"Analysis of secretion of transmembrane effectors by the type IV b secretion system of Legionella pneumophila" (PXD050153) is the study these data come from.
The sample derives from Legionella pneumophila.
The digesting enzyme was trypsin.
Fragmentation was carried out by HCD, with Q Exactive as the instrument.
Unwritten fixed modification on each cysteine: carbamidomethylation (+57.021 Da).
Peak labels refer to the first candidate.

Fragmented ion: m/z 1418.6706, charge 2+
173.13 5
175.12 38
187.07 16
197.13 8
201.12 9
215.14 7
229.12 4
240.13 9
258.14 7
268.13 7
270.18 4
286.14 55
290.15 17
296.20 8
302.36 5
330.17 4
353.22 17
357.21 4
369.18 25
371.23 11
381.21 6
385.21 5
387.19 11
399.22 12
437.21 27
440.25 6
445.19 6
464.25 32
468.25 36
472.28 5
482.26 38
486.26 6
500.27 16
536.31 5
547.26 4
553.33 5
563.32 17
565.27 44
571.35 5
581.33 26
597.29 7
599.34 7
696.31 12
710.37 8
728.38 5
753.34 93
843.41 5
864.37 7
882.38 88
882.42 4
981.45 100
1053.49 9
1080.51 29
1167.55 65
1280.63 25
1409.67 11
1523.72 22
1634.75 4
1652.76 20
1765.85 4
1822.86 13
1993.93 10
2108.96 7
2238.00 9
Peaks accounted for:
- 173.13: int TV-CO
- 175.12: y1
- 187.07: b2
- 197.13: int IT-H2O
- 201.12: int TV
- 215.14: int IT
- 229.12: int VE
- 258.14: a3
- 268.13: b3-H2O
- 270.18: int GVI
- 286.14: b3
- 290.15: y2
- 330.17: int TVE
- 371.23: a4
- 381.21: b4-H2O
- 385.21: int VVEG
- 399.22: b4
- 437.21: y3
- 445.19: int TVED
- 472.28: a5
- 482.26: b5-H2O
- 500.27: b5
- 547.26: y4-H2O
- 565.27: y4
- 571.35: a6
- 581.33: b6-H2O
- 599.34: b6
- 696.31: y5
- 710.37: b7-H2O
- 728.38: b7
- 753.34: y6
- 843.41: b8
- 864.37: y7-H2O
- 882.38: y7
- 882.42: b9-H2O
- 981.45: y8
- 1053.49: b11-H2O
- 1080.51: y9
- 1167.55: y10
- 1280.63: y11
- 1409.67: y12
- 1523.72: y13
- 1634.75: y14-H2O
- 1652.76: y14
- 1765.85: y15
- 1822.86: y16
- 1993.93: y18
- 2108.96: y19
- 2238.00: y20
Ranking:
1) EGVITVEDGNGLENELSVVEGMQFDR - 99%
Molecular formula: C119H190N32O46S
Bonds covered: 23 of 25
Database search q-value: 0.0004
Organism: Legionella pneumophila
Neutral mass: 2835.327 Da
Residues whose order the peaks leave open: E1-G2, G9-N10